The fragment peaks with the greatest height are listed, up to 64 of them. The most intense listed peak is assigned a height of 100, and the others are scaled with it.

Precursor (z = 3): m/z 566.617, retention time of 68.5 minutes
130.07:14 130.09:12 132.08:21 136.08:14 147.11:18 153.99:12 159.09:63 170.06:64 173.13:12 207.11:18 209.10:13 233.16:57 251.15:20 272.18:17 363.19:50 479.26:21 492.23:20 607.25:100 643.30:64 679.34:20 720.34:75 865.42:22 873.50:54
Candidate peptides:
1. WIIHADELLDESEK - very high, 99%
Theoretical neutral mass: 1696.8308 Da
Bonds covered: 7 of 13
Order not fixed by the main ion series: W1-I3, H4-E7, S12-E13
Fragment ions: 147.11 is y_1; 363.19 is y_3; 492.23 is y_4; 607.25 is y_5; 720.34 is y_6; 643.30 is y_11^2; 865.42 is b_7; 130.09 is y_1-17; 272.18 is a_2; 209.10 is int(HA); 251.15 is int(IH); 159.09 is imm. W

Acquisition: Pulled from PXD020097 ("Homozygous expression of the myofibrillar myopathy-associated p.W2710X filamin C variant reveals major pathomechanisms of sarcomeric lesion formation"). Derived from Mus musculus. Laser microdissection of type I and II soleus fiber sarcoplasm; formic acid lysis, reduction/alkylation, tryptic digestion; ~200 ng peptides on UltiMate 3000 nano LC coupled to Q Exactive, label-free DDA; Mascot search, spectral counting. Conditions of this sample: material: soleus muscle fiber sarcoplasm, laser-microdissected; extract: tryptic digest. Digestion protease: trypsin. Data were collected on Q Exactive.